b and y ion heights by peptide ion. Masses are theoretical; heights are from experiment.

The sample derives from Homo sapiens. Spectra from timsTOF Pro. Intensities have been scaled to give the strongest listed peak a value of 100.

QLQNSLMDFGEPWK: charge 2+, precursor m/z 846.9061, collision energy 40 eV
430.24 / 100 y3 | 616.31 / 60 y5 | 815.41 / 67 b7 | 878.40 / 90 y7 | 1009.44 / 91 y8 | 1323.60 / 78 y11

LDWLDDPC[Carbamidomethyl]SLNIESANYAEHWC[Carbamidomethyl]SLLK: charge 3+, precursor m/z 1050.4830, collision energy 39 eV
373.28 / 77 y3 | 415.20 / 100 b3 | 528.28 / 45 b4 | 643.31 / 58 b5 | 758.34 / 38 b6 | 806.42 / 43 y6 |
854.39 / 46 y14^2+ | 855.39 / 66 b7 | 943.48 / 42 y7 | 967.96 / 63 y16^2+ | 1015.42 / 39 b8 | 1102.45 / 59 b9 |
1196.56 / 98 y20^2+ | 1254.07 / 67 y21^2+ | 1311.58 / 58 y22^2+ | 1491.70 / 49 y12

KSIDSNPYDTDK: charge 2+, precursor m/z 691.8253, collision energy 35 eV
444.25 / 73 b4 | 478.21 / 77 y4 | 531.28 / 100 b5 | 738.33 / 83 y6 | 852.37 / 25 y7 | 905.44 / 53 b8 |
939.41 / 83 y8 | 1020.46 / 31 b9 | 1054.43 / 39 y9 | 1121.51 / 63 b10 | 1167.52 / 32 y10 | 1236.54 / 27 b11 |
1254.55 / 83 y11

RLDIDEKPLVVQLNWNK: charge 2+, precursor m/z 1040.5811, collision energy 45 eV
447.24 / 37 y3 | 561.28 / 53 y4 | 613.33 / 82 b5 | 674.36 / 47 y5 | 870.47 / 61 b7 | 1179.67 / 18 b10 |
1210.69 / 100 y10 | 1406.80 / 95 b12 | 1695.94 / 47 y14